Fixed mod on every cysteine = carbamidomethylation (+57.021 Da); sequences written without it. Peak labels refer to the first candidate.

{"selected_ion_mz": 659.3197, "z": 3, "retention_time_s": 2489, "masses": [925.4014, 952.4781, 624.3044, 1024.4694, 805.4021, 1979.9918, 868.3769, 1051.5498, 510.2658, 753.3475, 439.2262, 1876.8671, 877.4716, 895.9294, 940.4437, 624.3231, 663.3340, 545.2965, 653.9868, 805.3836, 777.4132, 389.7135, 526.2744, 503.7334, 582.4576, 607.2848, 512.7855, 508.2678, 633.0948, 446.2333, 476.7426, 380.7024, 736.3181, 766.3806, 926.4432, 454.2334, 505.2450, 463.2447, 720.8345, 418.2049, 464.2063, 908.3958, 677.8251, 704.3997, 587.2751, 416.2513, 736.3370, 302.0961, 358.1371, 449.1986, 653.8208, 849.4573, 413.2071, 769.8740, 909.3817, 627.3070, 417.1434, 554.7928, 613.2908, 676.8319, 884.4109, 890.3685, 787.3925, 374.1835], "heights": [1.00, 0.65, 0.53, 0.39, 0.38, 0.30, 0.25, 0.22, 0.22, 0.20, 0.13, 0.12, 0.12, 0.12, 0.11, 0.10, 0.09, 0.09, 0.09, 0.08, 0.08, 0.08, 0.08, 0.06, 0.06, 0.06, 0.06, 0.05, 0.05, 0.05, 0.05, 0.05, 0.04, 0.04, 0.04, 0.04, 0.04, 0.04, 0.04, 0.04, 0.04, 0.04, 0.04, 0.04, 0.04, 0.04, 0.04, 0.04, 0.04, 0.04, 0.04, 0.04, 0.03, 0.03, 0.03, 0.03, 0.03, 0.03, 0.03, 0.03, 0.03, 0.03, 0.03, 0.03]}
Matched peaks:
ion	m/z
y3	439.2262
y4	510.2658
y5	624.3044
y6	753.3475
y7	868.3769
y8	925.4014
y9	1024.4694
y16	1876.8671
b4	416.2513
b5	545.2965
b7	805.4021
b8	952.4781
b8^2+	476.7426
b9	1051.5498
b9^2+	526.2744
b10^2+	554.7928
b12^2+	676.8319
y5-NH3	607.2848
y6-NH3	736.3181
y9-H2O^2+	503.7334
b6-H2O	624.3231
b7-H2O	787.3925
a7	777.4132
int GDE	302.0961
Plausible peptides:
* VSTKEPYFVGDENATYR [99%]
Chemical formula: C88H130N22O30 | Precursor error: +2.5 ppm | Explained intensity: 68% | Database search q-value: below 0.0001 | Source protein: Carbamoyl phosphate synthase small chain (carA, A0A1M5L6Y3) | Position in protein: 165-181 | Species: Flavobacterium johnsoniae

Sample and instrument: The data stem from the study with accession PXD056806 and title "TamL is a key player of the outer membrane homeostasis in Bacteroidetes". The analysed material came from Flavobacterium johnsoniae. Digested with trypsin. The instrument in this experiment was timsTOF Pro.